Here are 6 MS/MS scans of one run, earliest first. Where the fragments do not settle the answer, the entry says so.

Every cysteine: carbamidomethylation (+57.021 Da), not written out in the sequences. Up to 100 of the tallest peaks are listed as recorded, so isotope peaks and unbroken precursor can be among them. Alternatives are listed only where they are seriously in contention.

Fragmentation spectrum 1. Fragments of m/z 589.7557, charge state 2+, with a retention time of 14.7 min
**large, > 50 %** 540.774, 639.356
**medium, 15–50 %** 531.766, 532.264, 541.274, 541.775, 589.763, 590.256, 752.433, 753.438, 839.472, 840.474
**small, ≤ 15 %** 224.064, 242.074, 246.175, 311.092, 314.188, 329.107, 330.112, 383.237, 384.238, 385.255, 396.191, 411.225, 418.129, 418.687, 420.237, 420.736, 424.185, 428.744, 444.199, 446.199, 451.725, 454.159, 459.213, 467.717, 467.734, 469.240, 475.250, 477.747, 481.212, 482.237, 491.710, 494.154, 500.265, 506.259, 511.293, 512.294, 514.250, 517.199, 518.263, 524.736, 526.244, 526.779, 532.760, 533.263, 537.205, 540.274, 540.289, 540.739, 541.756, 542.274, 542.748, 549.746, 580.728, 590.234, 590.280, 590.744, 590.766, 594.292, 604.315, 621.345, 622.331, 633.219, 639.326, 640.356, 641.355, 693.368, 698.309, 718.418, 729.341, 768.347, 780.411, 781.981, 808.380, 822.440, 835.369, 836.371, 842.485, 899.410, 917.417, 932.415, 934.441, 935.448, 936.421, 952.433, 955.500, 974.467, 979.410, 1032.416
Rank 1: S[+79.9663]GDSIQQHVK
Confidence: almost certain
Alternatives: -
Matched intensity: 62%; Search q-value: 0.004; Protein's organism: Homo sapiens
Annotation:
* 246.175 = y2
* 383.237 = y3
* 511.293 = y4
* 639.356 = y5
* 752.433 = y6
* 839.472 = y7
* 420.237 = y7 2+
* 477.747 = y8 2+
* 506.259 = y9 2+
* 1032.416 = b9
* 622.331 = y5-NH3
* 822.440 = y7-NH3
* 411.225 = y7-H2O 2+
* 469.240 = y8-NH3 2+
* 242.074 = b3-H3PO4
* 329.107 = b4-H3PO4
* 698.309 = b7-H3PO4
* 835.369 = b8-H3PO4
* 934.441 = b9-H3PO4
* 467.717 = b9-H3PO4 2+
* 540.774 = prec-H3PO4 2+
* 589.763 = prec 2+
* 420.736 = y7 2+ isotope
* 541.274 = prec-H3PO4 2+ isotope
* 541.775 = prec-H3PO4 2+ 2nd isotope
* 542.274 = prec-H3PO4 2+ 3rd isotope
* 640.356 = y5 isotope
* 641.355 = y5 2nd isotope
* 753.438 = y6 isotope
* 836.371 = b8-H3PO4 isotope
* 840.474 = y7 isotope
* 935.448 = b9-H3PO4 isotope

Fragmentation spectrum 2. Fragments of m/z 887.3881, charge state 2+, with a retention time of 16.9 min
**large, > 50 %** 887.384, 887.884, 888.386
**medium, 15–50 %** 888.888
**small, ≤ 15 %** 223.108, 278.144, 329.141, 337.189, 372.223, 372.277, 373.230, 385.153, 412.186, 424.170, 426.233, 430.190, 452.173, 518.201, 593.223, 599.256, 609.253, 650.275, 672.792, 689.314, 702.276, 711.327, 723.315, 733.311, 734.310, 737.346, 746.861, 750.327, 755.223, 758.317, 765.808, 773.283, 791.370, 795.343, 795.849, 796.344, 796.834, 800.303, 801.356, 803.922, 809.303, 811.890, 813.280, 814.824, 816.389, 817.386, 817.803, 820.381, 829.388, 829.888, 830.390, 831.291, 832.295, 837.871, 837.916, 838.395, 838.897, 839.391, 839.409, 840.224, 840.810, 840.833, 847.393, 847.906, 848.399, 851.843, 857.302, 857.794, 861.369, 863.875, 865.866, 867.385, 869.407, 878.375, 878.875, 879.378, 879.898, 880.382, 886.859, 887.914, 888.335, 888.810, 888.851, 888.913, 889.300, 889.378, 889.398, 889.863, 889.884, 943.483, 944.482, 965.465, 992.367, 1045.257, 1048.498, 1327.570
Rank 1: no confident match

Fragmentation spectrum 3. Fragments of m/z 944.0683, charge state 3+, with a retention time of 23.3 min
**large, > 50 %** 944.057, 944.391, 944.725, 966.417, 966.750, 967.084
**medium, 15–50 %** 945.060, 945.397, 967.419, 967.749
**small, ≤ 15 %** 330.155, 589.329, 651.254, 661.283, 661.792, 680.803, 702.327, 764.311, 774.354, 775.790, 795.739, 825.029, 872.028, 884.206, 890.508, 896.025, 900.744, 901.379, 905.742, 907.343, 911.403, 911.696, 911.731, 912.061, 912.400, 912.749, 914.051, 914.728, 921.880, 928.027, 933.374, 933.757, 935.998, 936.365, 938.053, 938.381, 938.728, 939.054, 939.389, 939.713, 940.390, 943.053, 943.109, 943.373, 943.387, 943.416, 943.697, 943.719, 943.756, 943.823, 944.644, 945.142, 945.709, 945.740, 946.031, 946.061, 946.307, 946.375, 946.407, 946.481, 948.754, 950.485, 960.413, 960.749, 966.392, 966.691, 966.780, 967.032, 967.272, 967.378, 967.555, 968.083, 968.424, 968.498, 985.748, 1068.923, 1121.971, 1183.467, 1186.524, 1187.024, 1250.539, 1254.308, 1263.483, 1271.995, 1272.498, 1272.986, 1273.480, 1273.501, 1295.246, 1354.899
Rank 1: not identified

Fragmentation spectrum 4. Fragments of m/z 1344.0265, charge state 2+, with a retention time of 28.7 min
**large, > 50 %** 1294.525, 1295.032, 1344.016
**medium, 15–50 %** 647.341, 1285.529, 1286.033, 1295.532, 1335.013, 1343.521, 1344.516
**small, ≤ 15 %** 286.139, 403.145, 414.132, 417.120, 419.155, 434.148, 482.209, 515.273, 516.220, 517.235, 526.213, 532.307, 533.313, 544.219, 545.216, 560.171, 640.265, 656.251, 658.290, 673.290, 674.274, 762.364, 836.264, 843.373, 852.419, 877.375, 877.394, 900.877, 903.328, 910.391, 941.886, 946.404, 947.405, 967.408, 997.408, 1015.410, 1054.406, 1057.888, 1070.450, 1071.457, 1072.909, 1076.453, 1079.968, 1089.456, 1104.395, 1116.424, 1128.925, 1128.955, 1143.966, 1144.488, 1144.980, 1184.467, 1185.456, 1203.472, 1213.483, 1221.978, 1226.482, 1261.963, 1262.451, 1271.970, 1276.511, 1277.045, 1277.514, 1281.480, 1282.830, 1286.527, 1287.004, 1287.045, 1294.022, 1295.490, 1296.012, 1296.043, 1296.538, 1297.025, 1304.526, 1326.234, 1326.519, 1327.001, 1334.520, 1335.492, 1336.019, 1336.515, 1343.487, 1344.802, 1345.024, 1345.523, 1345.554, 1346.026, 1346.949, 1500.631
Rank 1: no peptide assigned

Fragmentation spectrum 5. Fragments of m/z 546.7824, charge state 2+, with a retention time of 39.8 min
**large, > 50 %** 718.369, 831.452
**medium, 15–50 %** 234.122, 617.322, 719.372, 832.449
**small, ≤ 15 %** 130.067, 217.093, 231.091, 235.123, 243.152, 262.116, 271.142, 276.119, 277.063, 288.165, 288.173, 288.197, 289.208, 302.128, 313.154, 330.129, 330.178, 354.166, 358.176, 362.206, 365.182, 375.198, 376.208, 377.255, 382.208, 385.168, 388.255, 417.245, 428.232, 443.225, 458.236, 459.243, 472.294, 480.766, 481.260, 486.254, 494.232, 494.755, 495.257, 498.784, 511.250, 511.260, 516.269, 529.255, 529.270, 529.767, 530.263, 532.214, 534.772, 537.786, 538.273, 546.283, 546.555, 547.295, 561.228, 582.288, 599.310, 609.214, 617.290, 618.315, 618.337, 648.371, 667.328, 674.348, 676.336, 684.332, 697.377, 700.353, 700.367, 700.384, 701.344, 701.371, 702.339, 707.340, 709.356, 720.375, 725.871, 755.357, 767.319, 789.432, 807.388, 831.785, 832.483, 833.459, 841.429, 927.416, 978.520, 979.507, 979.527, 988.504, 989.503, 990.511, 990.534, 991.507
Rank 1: NFITAEELR
Confidence: highly likely
Alternatives: -
Matched intensity: 71%; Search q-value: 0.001; Protein's organism: Homo sapiens
Annotation:
* 288.197 = y2
* 417.245 = y3
* 617.322 = y5
* 718.369 = y6
* 831.452 = y7
* 978.520 = y8
* 262.116 = b2
* 375.198 = b3
* 676.336 = b6
* 529.255 = y4-NH3
* 599.310 = y5-H2O
* 700.367 = y6-H2O
* 701.344 = y6-NH3
* 480.766 = y8-H2O 2+
* 481.260 = y8-NH3 2+
* 358.176 = b3-NH3
* 458.236 = b4-H2O
* 529.270 = b5-H2O
* 530.263 = b5-NH3
* 234.122 = a2
* 537.786 = prec-H2O 2+
* 538.273 = prec-NH3 2+
* 330.129 = internal AEE
* 362.206 = internal FIT
* 235.123 = a2 isotope
* 719.372 = y6 isotope
* 720.375 = y6 2nd isotope
* 832.449 = y7 isotope
* 833.459 = y7 2nd isotope
* 979.527 = y8 isotope

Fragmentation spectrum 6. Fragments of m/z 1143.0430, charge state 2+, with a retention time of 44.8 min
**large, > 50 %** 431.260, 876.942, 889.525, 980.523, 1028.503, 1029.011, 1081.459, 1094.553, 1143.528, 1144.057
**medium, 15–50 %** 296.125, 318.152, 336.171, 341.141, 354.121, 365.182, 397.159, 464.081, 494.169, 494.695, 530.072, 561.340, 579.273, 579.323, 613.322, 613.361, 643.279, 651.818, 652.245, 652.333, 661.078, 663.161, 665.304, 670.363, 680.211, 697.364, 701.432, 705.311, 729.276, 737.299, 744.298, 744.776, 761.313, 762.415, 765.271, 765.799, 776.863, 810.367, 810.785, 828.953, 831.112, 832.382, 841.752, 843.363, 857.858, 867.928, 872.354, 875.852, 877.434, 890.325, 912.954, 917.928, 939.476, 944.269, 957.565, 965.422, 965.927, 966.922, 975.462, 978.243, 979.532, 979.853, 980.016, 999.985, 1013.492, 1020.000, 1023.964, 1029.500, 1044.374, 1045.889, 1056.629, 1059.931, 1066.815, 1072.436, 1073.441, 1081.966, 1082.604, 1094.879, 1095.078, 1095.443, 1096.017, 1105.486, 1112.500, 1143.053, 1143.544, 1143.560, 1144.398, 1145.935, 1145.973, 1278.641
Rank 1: unassigned

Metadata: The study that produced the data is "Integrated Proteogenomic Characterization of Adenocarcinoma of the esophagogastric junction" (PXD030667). Taxonomy: Homo sapiens. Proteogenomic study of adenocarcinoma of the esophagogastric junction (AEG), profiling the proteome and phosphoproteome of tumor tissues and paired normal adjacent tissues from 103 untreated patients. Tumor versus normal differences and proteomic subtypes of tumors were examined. Enzyme: trypsin. Mass spectrometer: autoflex.